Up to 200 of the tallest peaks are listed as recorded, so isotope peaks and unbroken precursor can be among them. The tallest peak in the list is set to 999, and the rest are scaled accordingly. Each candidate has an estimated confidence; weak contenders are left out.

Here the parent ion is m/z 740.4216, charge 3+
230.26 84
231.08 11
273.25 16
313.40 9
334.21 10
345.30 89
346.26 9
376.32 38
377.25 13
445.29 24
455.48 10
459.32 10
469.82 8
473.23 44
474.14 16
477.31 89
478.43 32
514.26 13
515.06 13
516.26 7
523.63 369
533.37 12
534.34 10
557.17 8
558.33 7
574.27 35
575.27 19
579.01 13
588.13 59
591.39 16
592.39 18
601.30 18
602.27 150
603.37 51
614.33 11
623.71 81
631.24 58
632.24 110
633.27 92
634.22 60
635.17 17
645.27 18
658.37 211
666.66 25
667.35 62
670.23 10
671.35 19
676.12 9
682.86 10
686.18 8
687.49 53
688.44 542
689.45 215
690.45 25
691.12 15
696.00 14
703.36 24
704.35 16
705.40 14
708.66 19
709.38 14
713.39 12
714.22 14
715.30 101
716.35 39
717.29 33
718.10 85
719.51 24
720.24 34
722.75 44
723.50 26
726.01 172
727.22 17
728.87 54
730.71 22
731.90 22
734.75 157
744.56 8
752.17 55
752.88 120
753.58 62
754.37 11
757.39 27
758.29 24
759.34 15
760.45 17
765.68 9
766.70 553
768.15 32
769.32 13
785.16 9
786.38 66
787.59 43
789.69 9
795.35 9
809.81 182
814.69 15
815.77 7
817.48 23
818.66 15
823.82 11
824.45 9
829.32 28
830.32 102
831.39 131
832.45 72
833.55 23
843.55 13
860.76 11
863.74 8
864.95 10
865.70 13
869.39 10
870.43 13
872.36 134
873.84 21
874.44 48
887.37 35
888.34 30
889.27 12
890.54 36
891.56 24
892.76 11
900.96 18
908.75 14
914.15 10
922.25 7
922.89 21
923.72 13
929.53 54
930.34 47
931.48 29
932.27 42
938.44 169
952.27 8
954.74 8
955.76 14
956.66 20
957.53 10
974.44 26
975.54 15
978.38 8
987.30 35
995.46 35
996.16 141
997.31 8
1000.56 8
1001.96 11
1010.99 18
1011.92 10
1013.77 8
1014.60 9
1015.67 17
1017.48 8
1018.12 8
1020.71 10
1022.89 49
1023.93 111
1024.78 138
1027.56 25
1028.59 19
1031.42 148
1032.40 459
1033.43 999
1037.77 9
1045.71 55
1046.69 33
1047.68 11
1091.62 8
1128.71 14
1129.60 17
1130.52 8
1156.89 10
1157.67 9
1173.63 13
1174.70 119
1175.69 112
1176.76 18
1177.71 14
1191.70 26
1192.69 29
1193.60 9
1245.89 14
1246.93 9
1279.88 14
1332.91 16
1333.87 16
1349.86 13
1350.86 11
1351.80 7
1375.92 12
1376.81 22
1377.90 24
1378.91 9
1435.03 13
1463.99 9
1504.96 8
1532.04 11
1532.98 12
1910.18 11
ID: (+229.16)-DQQ(+0.98)IATSAEK(+229.16)PNTK(+229.16) (90%); (+229.16)-DQ(+0.98)QIATSAEK(+229.16)PNTK(+229.16) (5%)
These differ only in where the modification sits.
Modifications: a TMT 6/10/11-plex tag on the N-terminus, deamidation on Q3, a TMT 6/10/11-plex tag on K10 and a TMT 6/10/11-plex tag on K14
Chemical formula: C87[13C]12H166N21[15N]3O32
Calculated monoisotopic mass: 2218.2414 Da
Mass error: +0.7 ppm
Matched intensity: 39%
Backbone bonds with an ion: 12 of 13
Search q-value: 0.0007
Observed mass: 2218.243 Da
Annotation under the best match: 376.32 y1 | 377.25 y1 13C | 445.29 a2 | 473.23 b2 | 474.14 b2 13C | 477.31 y2 | 478.43 y2 13C | 523.63 b8^2 or y5^2 | 602.27 b3 | 603.37 b3 13C | 623.71 y7^2 | 658.37 y8-NH3^2 or y8-H2O^2 | 688.44 y4 | 689.45 y4 13C | 715.30 b4 | 716.35 b4 13C | 734.75 precursor-H2O^3 | 752.88 y10^2 | 757.39 b10-H2O^2 | 766.70 b10^2 | 786.38 b5 | 809.81 y11^2 | 872.36 b12^2 | 887.37 b6 | 938.44 y13^2 | 974.44 b7 | 975.54 b7 13C | 1045.71 y5 | 1046.69 y5 13C | 1174.70 y6

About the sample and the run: Sample origin: Paratrimastix pyriformis. Sample details: material: cells; tmt channels: differential centrifugation subcellular fractions (LOPIT). Proteins were proteolysed with trypsin. Data were collected with CID fragmentation on Orbitrap Fusion. The fragment scans are low resolution (about ±0.5 m/z).